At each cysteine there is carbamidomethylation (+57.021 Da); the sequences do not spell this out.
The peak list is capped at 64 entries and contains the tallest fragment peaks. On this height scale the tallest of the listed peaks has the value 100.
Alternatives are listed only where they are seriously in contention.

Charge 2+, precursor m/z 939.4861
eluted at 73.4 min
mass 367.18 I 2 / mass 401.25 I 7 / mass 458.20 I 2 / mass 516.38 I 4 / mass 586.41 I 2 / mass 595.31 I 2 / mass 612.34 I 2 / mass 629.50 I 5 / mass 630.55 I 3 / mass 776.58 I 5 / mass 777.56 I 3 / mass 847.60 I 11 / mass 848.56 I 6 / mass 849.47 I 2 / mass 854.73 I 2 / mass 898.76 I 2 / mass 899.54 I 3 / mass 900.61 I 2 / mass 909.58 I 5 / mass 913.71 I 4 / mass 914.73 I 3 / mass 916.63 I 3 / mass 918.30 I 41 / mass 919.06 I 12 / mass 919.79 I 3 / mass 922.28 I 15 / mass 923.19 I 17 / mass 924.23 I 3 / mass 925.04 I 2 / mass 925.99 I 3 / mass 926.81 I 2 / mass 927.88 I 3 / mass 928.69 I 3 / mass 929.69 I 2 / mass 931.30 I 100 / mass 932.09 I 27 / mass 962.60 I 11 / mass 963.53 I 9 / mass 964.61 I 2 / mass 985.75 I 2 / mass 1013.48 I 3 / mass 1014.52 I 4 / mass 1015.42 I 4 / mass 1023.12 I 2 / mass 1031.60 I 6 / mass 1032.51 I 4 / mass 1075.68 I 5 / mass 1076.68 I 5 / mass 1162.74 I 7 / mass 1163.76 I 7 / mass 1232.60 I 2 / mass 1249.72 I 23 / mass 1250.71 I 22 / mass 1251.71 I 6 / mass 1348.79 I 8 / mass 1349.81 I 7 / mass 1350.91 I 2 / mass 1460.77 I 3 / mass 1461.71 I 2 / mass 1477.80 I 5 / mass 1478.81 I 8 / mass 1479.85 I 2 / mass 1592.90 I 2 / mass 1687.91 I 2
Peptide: [+43.0058]-KNDEVSSLDAFLDLIR
Confidence in the match: 85%
Monoisotopic mass: 1876.9531 Da | Matched intensity: 32% | Bonds covered: 10 of 15 | From protein: Excitatory amino acid transporter 2 (Slc1a2, P43006) | Position in protein: 158-173 | Order not shown by the fragments: K1-D3, D13-R16
Peak labels:
ion	m/z
b3+	401.25
y4+	516.38
b5-NH3+	612.34
y5+	629.50
y6+	776.58
y6+ 13C	777.56
y7+	847.60
y7+ 13C	848.56
b8-NH3+	899.54
b8-NH3+ 13C	900.61
b8+	916.63
y8+	962.60
b9-H2O+	1013.48
b9-NH3+	1014.52
b9+	1031.60
b9+ 13C	1032.51
y9+	1075.68
y10+	1162.74
b11-NH3+	1232.60
y11+	1249.72
y11+ 13C	1250.71
y12+	1348.79
y12+ 13C	1349.81

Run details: Derived from Mus musculus. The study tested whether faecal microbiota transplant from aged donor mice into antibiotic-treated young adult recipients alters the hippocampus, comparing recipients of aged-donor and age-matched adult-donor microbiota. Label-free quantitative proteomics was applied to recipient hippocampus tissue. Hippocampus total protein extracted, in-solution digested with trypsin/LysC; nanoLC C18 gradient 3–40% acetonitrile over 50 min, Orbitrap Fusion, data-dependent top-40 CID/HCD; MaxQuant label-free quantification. Protease for the digest: trypsin. The spectra come from Orbitrap Fusion ETD, and fragmentation was by CID. MS2 resolution: low (0.5 m/z tolerance).